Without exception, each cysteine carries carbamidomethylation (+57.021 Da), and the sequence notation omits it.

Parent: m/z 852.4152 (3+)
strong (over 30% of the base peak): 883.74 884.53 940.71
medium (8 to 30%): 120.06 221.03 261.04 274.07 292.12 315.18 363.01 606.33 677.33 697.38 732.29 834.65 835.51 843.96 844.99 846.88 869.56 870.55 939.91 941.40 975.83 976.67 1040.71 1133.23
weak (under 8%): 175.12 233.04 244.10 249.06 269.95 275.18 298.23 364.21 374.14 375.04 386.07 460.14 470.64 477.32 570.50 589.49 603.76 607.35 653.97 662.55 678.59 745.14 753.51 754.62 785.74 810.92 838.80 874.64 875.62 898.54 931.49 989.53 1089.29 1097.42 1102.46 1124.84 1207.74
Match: [+43.0058]-TFANEALPYIADEHAHSATLANR
Confidence: 85%
PTMs: carbamylation on the N-terminus; Elemental formula: C111H167N33O37; Calculated mass: 2554.2201 Da; Precursor neutral mass: 2554.224 Da
Peak annotations:
175.12	y1
732.29	y7
869.56	y8
603.76	y11++
753.51	y14++
883.74	y16++
939.91	y17++
975.83	y18++
1097.42	y20++
292.12	b2
363.01	b3
477.32	b4
606.33	b5
677.33	b6
843.96	b15++
274.07	b2-H2O
460.14	b4-NH3
870.55	b8-NH3
846.88	precursor-H2O+++
120.06	imm(F)
607.35	b5 M+1

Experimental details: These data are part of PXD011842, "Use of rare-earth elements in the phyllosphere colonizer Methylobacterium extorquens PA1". Sample source (organism): Methylorubrum extorquens PA1. Recorded for this sample: strain: PA1; material: bacterial cells; setting: in planta (Arabidopsis thaliana phyllosphere). Digestion enzyme: trypsin. Measured on Orbitrap Fusion (HCD). Fragments were measured at unit resolution, so match them within 0.5 m/z.